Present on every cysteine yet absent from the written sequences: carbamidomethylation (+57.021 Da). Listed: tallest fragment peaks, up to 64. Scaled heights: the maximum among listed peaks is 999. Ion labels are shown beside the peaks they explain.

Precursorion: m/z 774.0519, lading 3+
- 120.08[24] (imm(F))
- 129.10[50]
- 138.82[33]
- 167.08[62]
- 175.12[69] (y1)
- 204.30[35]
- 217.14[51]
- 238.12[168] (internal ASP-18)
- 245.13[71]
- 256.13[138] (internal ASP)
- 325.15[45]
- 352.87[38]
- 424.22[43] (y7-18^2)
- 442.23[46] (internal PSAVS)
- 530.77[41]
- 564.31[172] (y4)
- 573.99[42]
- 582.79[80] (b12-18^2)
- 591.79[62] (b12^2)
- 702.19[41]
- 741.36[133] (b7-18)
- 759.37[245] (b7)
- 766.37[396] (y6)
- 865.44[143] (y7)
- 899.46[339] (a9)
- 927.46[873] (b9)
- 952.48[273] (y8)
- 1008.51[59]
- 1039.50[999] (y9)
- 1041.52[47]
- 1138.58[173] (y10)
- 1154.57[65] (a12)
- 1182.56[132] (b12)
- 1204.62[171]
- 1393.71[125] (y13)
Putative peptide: EREVSASPAPSAVSSVSDEFIR (prob. 0.90)
Mods: none | Molecular formula: C98H158N28O37 | Mass error: -0.2 ppm | Intensity explained: 86% | Source protein: Zinc finger CCHC domain-containing protein 7 (LOC113501722, A0A7E5WDI5) | Species: Trichoplusia ni | Measured neutral mass: 2319.134 Da

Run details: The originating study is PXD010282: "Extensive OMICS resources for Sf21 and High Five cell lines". Organisms in this study: Spodoptera frugiperda and Trichoplusia ni. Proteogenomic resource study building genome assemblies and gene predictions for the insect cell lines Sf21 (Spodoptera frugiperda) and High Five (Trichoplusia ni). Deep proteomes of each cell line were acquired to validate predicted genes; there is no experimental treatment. Experimental condition: strain: High Five; material: cells; extract: tryptic peptides, high pH reversed-phase prefractionated; method: MaxQuant Andromeda peak list, HCD FTMS. The sample was digested using trypsin. Note that fragments of known charge are reported as if singly charged.